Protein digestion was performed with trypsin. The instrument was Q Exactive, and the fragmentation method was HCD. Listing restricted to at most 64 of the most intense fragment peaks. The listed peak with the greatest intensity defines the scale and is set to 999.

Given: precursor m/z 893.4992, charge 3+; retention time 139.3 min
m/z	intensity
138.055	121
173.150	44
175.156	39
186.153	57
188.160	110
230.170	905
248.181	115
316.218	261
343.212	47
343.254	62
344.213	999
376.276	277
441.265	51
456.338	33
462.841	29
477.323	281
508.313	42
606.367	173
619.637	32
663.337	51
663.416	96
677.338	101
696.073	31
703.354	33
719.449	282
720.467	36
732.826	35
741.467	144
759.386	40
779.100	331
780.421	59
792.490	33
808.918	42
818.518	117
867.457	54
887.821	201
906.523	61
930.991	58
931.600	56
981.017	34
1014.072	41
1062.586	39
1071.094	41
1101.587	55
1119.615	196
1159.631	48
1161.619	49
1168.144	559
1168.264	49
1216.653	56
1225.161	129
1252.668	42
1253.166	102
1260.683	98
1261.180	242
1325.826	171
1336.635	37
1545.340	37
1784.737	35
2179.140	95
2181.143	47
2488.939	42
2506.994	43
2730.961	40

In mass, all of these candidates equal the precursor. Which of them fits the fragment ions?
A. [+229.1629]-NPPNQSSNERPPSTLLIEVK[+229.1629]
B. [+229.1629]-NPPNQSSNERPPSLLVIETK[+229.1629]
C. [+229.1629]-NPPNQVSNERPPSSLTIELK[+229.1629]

[+229.1629]-NPPNQSSNERPPSLLVIETK[+229.1629], option B.

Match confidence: 0.99
Interpreted peaks: {"y1 +K[+229.1629]": 376.276, "y2 +T": 477.323, "y3 +E": 606.367, "y4 +I": 719.449, "y5 +V": 818.518, "y6 +L": 931.600, "y10": 1325.826, "y10^2": 663.416, "y11^2 +R": 741.467, "y14^2 +SNE": 906.523, "y16^2 +QS": 1014.072, "y17^2 +N": 1071.094, "y18^2 +P": 1119.615, "y19^2 +P": 1168.144, "y19^3": 779.100, "b1 +[+229.1629]-N": 344.213, "b2 +P": 441.265, "b5 +PNQ": 780.421, "b6 +S": 867.457, "b10^2": 677.338, "b15^2": 930.991, "b18^2 +VIE": 1101.587, "y17-17^2": 1062.586, "y19-17^2": 1159.631, "b10-17": 1336.635, "a1": 316.218, "p-17^3": 887.821, "PPSLL internal": 508.313, "tag ion": 230.170}